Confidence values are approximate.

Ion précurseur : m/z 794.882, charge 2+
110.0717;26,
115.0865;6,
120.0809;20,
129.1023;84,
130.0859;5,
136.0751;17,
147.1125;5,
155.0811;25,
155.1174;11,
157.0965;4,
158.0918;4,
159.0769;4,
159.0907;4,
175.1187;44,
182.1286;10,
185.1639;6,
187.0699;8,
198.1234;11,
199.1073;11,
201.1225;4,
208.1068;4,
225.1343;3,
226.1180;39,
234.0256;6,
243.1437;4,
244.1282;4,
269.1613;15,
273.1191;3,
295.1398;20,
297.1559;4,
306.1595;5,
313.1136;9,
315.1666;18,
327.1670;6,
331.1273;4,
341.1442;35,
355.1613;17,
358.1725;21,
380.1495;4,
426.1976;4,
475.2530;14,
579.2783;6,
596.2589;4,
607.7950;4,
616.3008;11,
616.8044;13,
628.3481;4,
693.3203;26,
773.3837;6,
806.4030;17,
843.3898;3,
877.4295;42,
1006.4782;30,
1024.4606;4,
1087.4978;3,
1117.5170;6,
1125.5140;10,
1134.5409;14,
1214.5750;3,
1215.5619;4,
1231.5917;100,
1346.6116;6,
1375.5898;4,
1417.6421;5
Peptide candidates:
1) (+43.01)-KADPQEAINC(+57.02)LMR (0.99)
Formula: C64H109N21O22S2; Calculated mass: 1587.7497 Da; Share of listed intensity explained: 54%; From protein: Alpha-soluble NSF attachment protein (NAPA, P54920); Position in protein: 94-106; Organism: Homo sapiens; Measured neutral mass: 1587.749 Da; Residues whose order the peaks leave open: C10-L11
Ions assigned: 1231.5917 y10; 175.1187 y1; 877.4295 y7; 226.1180 b2-NH3; 341.1442 b3-NH3; 1006.4782 y8; 693.3203 y5; 358.1725 b3; 355.1613 int PQE; 806.4030 y6; 1134.5409 y9; 616.8044 y10^2+ isotope; 616.3008 y10^2+; 187.0699 int AD; 1117.5170 y9-NH3; 579.2783 y4; 1346.6116 y11; 306.1595 y2; 1417.6421 y12; 607.7950 y10-NH3^2+; 158.0918 y1-NH3; 243.1437 b2; 426.1976 int PQEA; 159.0769 int AD-CO; 225.1343 b2-H2O; 1214.5750 y10-NH3

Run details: The sample derives from Homo sapiens. Sample conditions: material: lung tissue; clinical group: lung squamous cell carcinoma tumor; method: label-free LC-MS/MS, Q Exactive, basic reversed-phase fractionation; fraction: bRPLC fraction 08. The proteins underwent trypsin digestion. Fragmentation was carried out by HCD.